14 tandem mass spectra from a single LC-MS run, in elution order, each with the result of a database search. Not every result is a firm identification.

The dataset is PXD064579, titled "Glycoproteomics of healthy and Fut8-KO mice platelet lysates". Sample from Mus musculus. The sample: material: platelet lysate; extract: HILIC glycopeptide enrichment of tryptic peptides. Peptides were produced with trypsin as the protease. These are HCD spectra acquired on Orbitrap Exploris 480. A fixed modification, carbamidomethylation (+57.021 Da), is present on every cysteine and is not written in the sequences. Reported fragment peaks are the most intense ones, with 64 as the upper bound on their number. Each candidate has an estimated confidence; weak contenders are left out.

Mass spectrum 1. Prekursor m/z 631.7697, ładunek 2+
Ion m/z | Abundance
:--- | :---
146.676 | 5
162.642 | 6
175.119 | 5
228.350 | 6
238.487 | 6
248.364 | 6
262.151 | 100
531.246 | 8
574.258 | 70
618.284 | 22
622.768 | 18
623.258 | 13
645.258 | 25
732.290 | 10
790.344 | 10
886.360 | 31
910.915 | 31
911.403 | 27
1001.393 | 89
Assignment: DGGSRGDSPGDSR
How sure: high, 99%
Could also be: none
Fragment matches: y1 at 175.119, y2 at 262.151, y12++ at 574.258, y6 at 618.284, precursor-H2O++ at 622.768, precursor-NH3++ at 623.258, b7 at 645.258, b8 at 732.290, b10 at 886.360, b11 at 1001.393

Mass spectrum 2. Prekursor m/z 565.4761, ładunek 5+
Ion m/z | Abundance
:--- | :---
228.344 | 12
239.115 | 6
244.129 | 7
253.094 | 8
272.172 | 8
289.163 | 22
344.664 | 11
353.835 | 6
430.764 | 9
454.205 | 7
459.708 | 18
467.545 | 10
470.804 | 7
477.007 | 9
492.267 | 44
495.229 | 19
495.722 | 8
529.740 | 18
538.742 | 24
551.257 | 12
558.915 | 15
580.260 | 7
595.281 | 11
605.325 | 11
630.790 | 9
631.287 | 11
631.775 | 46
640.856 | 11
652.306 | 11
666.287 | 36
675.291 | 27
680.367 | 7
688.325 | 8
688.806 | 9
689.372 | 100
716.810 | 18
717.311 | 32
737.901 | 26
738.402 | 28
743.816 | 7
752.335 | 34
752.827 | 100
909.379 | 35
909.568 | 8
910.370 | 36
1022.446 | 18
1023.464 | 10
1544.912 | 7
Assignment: HDAGGIHTEASADSPPAFSDKKDQITK
How sure: fairly high, 90%
Could also be: none
Fragment matches: int HT at 239.115, int DK at 244.129, b2 at 253.094, b7++ at 344.664, y7++ at 430.764, b9++ at 459.708, y13+++ at 492.267, b10++ at 495.229, b11-H2O++ at 529.740, b11++ at 538.742, b6 at 551.257, y10++ at 605.325, b13++ at 631.775, y11++ at 640.856, b14-H2O++ at 666.287, b14++ at 675.291, y12-H2O++ at 680.367, b7 at 688.325, y12++ at 689.372, y13++ at 737.901, y13++ isotope at 738.402

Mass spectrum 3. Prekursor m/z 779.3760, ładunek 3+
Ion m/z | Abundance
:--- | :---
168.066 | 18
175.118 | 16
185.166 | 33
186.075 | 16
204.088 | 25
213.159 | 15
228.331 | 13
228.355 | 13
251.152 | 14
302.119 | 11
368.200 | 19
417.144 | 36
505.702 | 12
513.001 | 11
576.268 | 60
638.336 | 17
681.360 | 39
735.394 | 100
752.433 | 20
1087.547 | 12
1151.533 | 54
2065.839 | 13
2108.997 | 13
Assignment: LVVCGPSQSTGVPGM[Oxidation]DPPSAAHR
How sure: low, 60%
Could also be: other [low, 40%]
Fragment matches: y1 at 175.118, a2 at 185.166, b2 at 213.159, int PGM[Oxidation] at 302.119, y7++ at 368.200, int PGM[Oxidation]D at 417.144, y11++ at 576.268, y6 at 638.336, y7 at 735.394, y11 at 1151.533

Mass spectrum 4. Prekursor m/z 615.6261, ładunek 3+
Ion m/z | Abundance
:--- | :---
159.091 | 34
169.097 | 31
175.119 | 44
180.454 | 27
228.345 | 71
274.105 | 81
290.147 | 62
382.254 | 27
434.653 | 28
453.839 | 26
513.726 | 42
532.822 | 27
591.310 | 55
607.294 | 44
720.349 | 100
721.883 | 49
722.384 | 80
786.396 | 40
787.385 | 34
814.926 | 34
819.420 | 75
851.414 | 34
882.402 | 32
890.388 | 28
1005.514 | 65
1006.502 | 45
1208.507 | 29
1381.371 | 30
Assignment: SGEVMQHAWVEGNSSVK
How sure: fairly high, 90%
Could also be: none
Fragment matches: immonium W at 159.091, b3 at 274.105, b9++ at 513.726, y6 at 591.310, y11++ at 607.294, y7 at 720.349, y14++ at 786.396, y8 at 819.420, y9 at 1005.514

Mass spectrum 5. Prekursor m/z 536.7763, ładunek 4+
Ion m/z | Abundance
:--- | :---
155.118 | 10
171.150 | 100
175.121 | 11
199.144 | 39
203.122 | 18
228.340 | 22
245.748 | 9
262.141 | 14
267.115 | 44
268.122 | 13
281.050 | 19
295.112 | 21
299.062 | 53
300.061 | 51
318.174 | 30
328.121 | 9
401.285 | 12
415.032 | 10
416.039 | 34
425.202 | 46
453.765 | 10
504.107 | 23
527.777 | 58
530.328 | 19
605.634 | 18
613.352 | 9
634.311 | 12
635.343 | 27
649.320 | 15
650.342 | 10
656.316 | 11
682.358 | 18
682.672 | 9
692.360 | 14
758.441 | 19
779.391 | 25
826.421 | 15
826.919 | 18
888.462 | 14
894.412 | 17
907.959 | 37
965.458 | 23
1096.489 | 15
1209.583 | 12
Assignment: VVMYEGKKIMADSGPIYDK
How sure: high, 99%
Could also be: none
Fragment matches: a2 at 171.150, b2 at 199.144, y2 at 262.141, int MY-CO at 267.115, int MY at 295.112, y5++ at 318.174, y3 at 425.202, y16+++ at 605.634, y5 at 635.343, y17+++ at 649.320, y6 at 692.360, y7 at 779.391, y15++ at 826.421, y15++ isotope at 826.919, y8 at 894.412, y16++ at 907.959, y9 at 965.458, y10 at 1096.489, y11 at 1209.583

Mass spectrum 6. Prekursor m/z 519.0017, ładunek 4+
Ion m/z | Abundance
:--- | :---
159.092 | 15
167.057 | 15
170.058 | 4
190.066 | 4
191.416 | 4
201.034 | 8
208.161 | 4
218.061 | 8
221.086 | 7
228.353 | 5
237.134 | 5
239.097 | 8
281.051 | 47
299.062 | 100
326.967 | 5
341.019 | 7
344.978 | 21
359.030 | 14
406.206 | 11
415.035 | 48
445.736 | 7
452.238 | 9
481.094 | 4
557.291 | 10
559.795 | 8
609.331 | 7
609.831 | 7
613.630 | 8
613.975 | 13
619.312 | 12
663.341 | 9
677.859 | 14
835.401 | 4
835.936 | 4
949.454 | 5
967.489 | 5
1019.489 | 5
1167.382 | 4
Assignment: GCWDSIHVVEVQEKSSGR
How sure: fairly high, 90%
Could also be: none
Fragment matches: immonium W at 159.092, a2 at 190.066, b2 at 218.061, y4 at 406.206, y8++ at 445.736, y12+++ at 452.238, y15+++ at 557.291, y10++ at 559.795, y11++ at 609.331, y11++ isotope at 609.831, y16+++ at 619.312, y6 at 663.341, y12++ at 677.859

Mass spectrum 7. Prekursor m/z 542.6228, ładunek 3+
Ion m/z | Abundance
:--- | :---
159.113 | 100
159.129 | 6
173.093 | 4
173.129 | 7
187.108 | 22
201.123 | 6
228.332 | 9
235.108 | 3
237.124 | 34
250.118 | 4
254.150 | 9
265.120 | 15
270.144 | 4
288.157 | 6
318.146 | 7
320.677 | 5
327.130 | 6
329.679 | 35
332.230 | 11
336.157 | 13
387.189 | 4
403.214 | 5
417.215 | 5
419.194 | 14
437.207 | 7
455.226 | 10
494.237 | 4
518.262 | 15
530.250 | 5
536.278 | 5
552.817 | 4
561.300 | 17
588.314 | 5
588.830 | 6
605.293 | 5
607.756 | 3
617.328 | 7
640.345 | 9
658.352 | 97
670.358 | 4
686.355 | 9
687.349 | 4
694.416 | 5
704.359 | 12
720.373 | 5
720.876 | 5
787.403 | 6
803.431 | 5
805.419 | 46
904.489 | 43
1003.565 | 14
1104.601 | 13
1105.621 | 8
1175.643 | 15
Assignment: SVTYATVVFPGGDKGK
How sure: high, 99%
Could also be: none
Fragment matches: a2 at 159.113, int AT at 173.093, int VT-CO at 173.129, b2 at 187.108, int VT at 201.123, int YA at 235.108, int TY-CO at 237.124, int TY at 265.120, b3-H2O at 270.144, b3 at 288.157, int TYA-H2O at 318.146, y7-H2O++ at 320.677, int PGGD at 327.130, y7++ at 329.679, y3 at 332.230, int TYA at 336.157, y8++ at 403.214, int TYAT at 437.207, int PGGDK at 455.226, y6 at 561.300, b6-H2O at 605.293, y7-H2O at 640.345, y7 at 658.352, b7-H2O at 704.359, y14++ at 720.373, y14++ isotope at 720.876, y8-H2O at 787.403, b8-H2O at 803.431, y8 at 805.419, y9 at 904.489, y10 at 1003.565, y11 at 1104.601, y12 at 1175.643

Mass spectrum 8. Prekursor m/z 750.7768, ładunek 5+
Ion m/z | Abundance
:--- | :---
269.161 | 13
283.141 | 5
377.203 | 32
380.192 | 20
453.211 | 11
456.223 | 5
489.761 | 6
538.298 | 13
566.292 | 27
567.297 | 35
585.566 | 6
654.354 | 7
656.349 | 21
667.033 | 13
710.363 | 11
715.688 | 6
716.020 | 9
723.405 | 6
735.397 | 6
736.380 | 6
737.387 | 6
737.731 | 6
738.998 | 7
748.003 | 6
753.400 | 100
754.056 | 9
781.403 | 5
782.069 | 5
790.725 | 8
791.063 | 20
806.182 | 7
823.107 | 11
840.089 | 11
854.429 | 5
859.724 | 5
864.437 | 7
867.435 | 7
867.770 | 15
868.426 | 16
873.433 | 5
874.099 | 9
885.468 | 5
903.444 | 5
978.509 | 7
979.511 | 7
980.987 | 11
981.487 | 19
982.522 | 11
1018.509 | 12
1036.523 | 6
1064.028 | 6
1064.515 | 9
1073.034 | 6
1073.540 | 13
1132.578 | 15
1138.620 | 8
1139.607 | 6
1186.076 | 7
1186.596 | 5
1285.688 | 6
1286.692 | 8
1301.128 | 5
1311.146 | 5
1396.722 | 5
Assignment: LSDHLPLGPQQFHPHQQPSPQFTPGPQPPQQQR
How sure: fairly high, 90%
Could also be: none
Fragment matches: int GPQ at 283.141, y6++ at 377.203, int PGPQ at 380.192, b4 at 453.211, y8++ at 489.761, a5 at 538.298, b5 at 566.292, y5 at 656.349, b19+++ at 715.688, b19+++ isotope at 716.020, y6-NH3 at 736.380, y6 at 753.400, b21+++ at 790.725, b21+++ isotope at 791.063, y7-NH3 at 864.437, b23+++ at 873.433, y8 at 978.509, y8 isotope at 979.511, b17++ at 980.987, b17++ isotope at 981.487, y9-NH3 at 1018.509, b19-H2O++ at 1064.028, b29+++ at 1064.515, b19++ at 1073.034, b19++ isotope at 1073.540, y10 at 1132.578, b23-NH3++ at 1301.128

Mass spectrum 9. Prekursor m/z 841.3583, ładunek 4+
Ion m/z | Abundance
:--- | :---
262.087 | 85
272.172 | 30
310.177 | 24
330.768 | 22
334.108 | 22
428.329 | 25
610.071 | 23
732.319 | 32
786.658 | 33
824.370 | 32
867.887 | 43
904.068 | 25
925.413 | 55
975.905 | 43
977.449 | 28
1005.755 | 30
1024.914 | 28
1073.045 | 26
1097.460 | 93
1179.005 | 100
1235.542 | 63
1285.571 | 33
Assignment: TCAQEGM[Oxidation]VLYGWTDHSACRPACPAGMEYK
How sure: fairly high, 90%
Could also be: none
Fragment matches: b2 at 262.087, y2 at 310.177, int EGM[Oxidation] at 334.108, y15++ at 867.887, y17++ at 975.905, y19++ at 1097.460, y20++ at 1179.005, y21++ at 1235.542

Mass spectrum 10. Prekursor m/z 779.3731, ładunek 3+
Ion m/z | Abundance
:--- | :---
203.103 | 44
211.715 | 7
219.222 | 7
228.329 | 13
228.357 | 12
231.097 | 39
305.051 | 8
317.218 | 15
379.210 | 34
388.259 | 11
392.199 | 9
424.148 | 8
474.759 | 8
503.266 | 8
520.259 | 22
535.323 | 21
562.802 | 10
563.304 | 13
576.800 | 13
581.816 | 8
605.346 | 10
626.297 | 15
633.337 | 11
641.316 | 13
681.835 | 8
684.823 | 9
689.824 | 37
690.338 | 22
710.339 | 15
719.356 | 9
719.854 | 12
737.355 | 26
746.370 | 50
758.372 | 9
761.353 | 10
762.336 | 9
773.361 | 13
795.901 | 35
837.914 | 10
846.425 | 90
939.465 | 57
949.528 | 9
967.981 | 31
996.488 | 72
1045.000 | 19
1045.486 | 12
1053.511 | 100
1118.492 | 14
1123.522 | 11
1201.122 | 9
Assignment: TENGGWTVIQNRQDGSVDFGR
How sure: high, 99%
Could also be: none
Fragment matches: a2 at 203.103, b2 at 231.097, y3 at 379.210, y12++ at 689.824, y7-H2O at 719.356, y7 at 737.355, y13++ at 746.370, precursor-H2O+++ at 773.361, y14++ at 795.901, y15-NH3++ at 837.914, y15++ at 846.425, y16++ at 939.465, y17++ at 967.981, y18++ at 996.488, y19-NH3++ at 1045.000, y19++ at 1053.511

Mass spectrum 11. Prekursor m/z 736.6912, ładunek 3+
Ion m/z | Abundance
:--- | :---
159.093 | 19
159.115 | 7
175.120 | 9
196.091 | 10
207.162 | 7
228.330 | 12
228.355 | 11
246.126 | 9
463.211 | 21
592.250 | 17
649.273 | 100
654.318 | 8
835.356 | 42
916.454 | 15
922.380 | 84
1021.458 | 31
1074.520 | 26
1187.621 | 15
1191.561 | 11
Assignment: FKNTYYVTGIVSWGEGCAR
How sure: high, 99%
Could also be: none
Fragment matches: immonium W at 159.093, y1 at 175.120, y4 at 463.211, y5 at 592.250, y6 at 649.273, b5 at 654.318, y7 at 835.356, b7 at 916.454, y8 at 922.380, y9 at 1021.458, b9 at 1074.520, b10 at 1187.621, y11 at 1191.561

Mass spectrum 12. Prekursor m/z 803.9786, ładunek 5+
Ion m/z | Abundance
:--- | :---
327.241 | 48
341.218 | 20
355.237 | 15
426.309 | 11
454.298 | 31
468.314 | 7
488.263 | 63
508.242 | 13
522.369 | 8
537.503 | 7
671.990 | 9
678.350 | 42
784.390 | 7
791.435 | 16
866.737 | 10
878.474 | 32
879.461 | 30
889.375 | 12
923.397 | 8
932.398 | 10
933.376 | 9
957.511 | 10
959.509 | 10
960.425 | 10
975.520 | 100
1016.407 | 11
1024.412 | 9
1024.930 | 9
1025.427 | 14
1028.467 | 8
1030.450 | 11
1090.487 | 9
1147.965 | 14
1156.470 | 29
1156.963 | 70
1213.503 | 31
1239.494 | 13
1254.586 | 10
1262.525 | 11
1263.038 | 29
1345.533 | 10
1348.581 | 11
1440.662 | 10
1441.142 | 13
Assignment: LAGIVLPNDGHCHIGTDNHYSASTTMDYPSLGLMTEK
How sure: low, 60%
Could also be: other [low, 40%]
Fragment matches: a4 at 327.241, int AGIV at 341.218, b4 at 355.237, a5 at 426.309, b5 at 454.298, y9++ at 488.263, y4 at 508.242, y6 at 678.350, y7 at 791.435, y8 at 878.474, y9-H2O at 957.511, y9 at 975.520

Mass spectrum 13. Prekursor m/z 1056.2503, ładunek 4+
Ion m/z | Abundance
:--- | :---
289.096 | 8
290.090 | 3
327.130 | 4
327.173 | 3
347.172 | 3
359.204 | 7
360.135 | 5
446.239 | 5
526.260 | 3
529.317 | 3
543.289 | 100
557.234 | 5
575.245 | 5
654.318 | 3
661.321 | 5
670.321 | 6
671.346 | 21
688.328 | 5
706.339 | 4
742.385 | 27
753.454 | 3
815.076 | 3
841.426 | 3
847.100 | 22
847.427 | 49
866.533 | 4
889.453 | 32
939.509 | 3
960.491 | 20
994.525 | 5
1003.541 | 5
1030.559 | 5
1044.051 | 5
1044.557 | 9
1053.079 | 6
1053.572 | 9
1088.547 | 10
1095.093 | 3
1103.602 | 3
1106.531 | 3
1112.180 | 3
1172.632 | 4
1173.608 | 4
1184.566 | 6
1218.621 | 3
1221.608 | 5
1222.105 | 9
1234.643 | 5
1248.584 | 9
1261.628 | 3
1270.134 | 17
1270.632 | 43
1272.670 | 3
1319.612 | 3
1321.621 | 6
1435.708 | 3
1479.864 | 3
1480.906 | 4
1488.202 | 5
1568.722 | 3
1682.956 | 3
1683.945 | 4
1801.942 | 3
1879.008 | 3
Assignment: EQSFTIKPVGFKDSLTVQVTFDCDCACQAFAQPSSPR
How sure: fairly high, 90%
Could also be: none
Fragment matches: int CQ at 289.096, b3-H2O at 327.130, y6-H2O++ at 327.173, int QAF at 347.172, y3 at 359.204, int ACQ at 360.135, y4 at 446.239, y5-NH3 at 526.260, int PVGFK at 529.317, y5 at 543.289, b5-H2O at 575.245, y6-NH3 at 654.318, y6 at 671.346, b6-H2O at 688.328, b6 at 706.339, y7 at 742.385, y8 at 889.453, b17++ at 939.509, y9 at 960.491, b18-H2O++ at 994.525, b18++ at 1003.541, b9 at 1030.559, b19-H2O++ at 1044.051, b19-NH3++ at 1044.557, b19++ at 1053.079, b19++ isotope at 1053.572, y10 at 1088.547, b20-NH3++ at 1095.093, b20++ at 1103.602, b31+++ at 1184.566, b11 at 1234.643, y11 at 1248.584, y12 at 1319.612

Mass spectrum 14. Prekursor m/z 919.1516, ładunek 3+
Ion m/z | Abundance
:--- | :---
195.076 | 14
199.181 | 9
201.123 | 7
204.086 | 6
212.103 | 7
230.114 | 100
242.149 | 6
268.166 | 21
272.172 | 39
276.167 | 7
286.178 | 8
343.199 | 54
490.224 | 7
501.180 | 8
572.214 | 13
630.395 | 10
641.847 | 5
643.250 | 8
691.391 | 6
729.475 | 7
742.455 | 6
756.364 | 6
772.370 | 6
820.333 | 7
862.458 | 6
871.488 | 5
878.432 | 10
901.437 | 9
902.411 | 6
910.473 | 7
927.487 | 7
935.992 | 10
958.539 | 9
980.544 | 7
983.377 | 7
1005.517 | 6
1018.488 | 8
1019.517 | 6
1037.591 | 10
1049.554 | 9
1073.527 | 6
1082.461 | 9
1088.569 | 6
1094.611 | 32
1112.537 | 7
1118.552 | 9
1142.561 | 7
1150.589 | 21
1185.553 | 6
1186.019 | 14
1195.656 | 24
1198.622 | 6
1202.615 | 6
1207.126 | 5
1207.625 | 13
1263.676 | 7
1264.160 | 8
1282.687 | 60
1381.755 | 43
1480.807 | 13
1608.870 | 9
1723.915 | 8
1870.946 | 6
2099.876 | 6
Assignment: TQLISDGGIFDQVVSTGGGGHVQLLTR
How sure: high, 99%
Could also be: none
Fragment matches: int IS at 201.123, b2-H2O at 212.103, b2 at 230.114, int QL at 242.149, int VVS-H2O at 268.166, y2 at 276.167, int VVS at 286.178, b3 at 343.199, y5 at 630.395, y13++ at 641.847, y14++ at 691.391, y6 at 729.475, b8 at 772.370, y17++ at 862.458, y18-NH3++ at 927.487, y18++ at 935.992, y10 at 1037.591, y21++ at 1049.554, y11 at 1094.611, b23-H2O++ at 1118.552, y23++ at 1150.589, y12 at 1195.656, y24-NH3++ at 1198.622, y24++ at 1207.126, y24++ isotope at 1207.625, y25++ at 1263.676, y13 at 1282.687, y14 at 1381.755, y15 at 1480.807, y16 at 1608.870, y17 at 1723.915, y18 at 1870.946